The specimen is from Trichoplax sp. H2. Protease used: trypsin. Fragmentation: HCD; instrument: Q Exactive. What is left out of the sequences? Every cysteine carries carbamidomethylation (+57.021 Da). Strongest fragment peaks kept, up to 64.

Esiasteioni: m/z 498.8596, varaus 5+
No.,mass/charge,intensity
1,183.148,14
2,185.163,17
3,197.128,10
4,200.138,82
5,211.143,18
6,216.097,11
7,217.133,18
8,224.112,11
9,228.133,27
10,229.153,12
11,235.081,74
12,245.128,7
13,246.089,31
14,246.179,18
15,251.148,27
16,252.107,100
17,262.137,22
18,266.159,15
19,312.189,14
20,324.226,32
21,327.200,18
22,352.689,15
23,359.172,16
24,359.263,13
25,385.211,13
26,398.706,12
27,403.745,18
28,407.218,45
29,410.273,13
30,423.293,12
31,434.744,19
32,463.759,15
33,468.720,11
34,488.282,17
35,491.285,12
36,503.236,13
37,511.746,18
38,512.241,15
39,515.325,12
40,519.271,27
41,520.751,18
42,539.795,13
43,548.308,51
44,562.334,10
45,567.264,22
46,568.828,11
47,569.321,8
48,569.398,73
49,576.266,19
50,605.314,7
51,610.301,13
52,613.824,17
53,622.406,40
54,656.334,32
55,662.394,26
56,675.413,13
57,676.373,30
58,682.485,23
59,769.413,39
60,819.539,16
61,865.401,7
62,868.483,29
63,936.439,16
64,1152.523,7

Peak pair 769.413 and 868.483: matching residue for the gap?
Observed 99.070, residue mass 99.068, matched to valine (V).

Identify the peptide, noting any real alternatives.
FPVKDYDASQLMNIVLHKEDK (firm, 99%)

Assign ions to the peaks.
* 548.308 = y_9++
* 769.413 = y_6+
* 656.334 = y_5+
* 868.483 = y_7+
* 228.133 = b_4-NH3++
* 519.271 = y_4+
* 262.137 = y_2+
* 567.264 = b_10-H2O++
* 576.266 = b_10++
* 434.744 = y_7++
* 327.200 = NIV internal
* 217.133 = a_2+
* 613.824 = y_10++
* 936.439 = b_8+
* 359.172 = LMN internal
* 512.241 = b_9++
* 503.236 = b_9-H2O++
* 385.211 = y_6++
* 539.795 = y_9-NH3++
* 491.285 = y_8++
* 468.720 = b_8++
* 245.128 = b_2+
* 865.401 = b_7+
* 605.314 = y_10-NH3++

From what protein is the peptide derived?
Uncharacterized protein (TRIADDRAFT_63520, B3RLX1, Trichoplax adhaerens), residues 158 to 178 (shared; other genes: 1).

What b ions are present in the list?
b2, b7, b8, b9 and b10.

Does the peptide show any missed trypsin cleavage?
Missed sites: 2, after K4 and K18.

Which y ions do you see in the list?
y2, y4, y5, y6, y7, y8, y9 and y10.